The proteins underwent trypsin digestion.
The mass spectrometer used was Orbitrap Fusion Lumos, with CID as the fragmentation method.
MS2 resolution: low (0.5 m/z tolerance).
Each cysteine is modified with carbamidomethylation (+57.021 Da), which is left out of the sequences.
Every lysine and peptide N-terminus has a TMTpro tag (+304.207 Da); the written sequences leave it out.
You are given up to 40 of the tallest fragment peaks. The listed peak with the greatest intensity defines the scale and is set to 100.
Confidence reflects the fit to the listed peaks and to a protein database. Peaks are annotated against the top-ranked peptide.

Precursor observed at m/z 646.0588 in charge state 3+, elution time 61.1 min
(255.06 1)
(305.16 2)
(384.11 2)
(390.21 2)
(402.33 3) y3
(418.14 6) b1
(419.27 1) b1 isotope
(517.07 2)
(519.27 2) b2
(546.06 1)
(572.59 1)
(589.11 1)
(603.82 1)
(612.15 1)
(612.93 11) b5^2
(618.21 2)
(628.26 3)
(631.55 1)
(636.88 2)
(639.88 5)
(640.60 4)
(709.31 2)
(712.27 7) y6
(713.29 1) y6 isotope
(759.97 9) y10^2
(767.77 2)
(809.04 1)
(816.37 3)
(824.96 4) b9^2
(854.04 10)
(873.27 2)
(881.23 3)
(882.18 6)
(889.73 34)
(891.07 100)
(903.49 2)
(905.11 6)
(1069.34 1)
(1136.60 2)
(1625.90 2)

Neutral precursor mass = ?
The calculation (m/z − 1.00728) × 3 returns 1935.155 Da.

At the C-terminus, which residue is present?
Arginine (R).

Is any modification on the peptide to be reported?
Negative.

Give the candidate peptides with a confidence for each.
ITWSKPNVNLR (prob. 0.99)

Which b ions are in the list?
b1, b2, b5 and b9.